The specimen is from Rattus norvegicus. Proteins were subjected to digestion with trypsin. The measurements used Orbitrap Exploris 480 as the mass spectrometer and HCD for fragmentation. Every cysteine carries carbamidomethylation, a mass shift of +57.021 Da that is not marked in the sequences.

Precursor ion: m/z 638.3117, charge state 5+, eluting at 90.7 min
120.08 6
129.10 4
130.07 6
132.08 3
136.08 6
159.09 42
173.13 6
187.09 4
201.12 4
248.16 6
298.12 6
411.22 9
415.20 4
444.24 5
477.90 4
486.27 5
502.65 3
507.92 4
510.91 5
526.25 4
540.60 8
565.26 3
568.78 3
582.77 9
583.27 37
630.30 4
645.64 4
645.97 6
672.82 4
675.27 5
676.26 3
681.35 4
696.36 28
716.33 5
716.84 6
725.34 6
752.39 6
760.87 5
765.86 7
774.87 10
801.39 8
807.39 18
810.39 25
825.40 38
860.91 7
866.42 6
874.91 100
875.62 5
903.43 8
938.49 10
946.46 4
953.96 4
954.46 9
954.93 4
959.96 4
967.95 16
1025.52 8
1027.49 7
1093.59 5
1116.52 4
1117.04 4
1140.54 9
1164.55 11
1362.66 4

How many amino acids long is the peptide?
The peptide is 28 residues long.

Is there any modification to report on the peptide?
No modification to report.

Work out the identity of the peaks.
129.10: y1-H2O; 136.08: imm Y; 159.09: imm W; 173.13: int. SI-CO; 201.12: int. SI; 248.16: y2; 411.22: y3; 415.20: int. WLD; 526.25: y4; 540.60: b15+++; 565.26: y5-H2O; 582.77: b10++; 583.27: y5; 645.64: b17+++; 672.82: b12-H2O++; 696.36: y6; 716.33: b13-H2O++; 716.84: b13-NH3++; 725.34: b13++; 765.86: b14-H2O++; 774.87: b14++; 801.39: b15-H2O++; 807.39: b7; 810.39: b15++; 825.40: y7; 860.91: y15-H2O++; 874.91: b16++; 938.49: y8; 967.95: b17++; 1025.52: y9; 1027.49: b9; 1116.52: b20-H2O++; 1140.54: y10; 1164.55: b10; 1362.66: b12

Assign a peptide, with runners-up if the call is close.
{"MRPIGHDGYHPTSVAEWLDSIELGDYTK": 0.99}

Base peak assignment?
Ion b16++ is the peak at m/z 874.91: the first 16 residues (MRPIGHDGYHPTSVAE), charge 2+.

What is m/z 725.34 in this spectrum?
That peak, m/z 725.34, is b13++: the first 13 residues (MRPIGHDGYHPTS), charge 2+.